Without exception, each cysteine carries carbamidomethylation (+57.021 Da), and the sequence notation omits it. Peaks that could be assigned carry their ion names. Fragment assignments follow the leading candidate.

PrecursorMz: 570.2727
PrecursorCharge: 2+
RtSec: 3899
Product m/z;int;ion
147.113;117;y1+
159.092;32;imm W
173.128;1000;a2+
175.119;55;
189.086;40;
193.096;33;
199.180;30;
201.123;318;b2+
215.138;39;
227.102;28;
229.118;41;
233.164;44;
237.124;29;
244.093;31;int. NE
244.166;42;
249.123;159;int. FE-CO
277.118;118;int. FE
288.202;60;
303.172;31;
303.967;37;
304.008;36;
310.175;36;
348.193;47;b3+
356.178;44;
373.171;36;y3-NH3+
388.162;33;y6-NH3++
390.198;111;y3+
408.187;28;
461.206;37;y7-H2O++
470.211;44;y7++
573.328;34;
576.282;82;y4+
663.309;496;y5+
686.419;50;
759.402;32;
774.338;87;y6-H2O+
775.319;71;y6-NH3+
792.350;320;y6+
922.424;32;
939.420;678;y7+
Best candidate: SLFESWNEK (prob. 0.99)
Formula: C52H74N12O17
Precursor error: +1.2 ppm
Species: Bos taurus
Precursor neutral mass: 1138.531 Da
Order not fixed by the main ion series: S1-L2, N7-E8

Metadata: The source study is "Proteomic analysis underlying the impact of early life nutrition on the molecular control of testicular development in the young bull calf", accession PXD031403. The sample comes from Bos taurus. Sample details: material: testes parenchyma. Cleavage enzyme: trypsin. Setup: Q Exactive, HCD.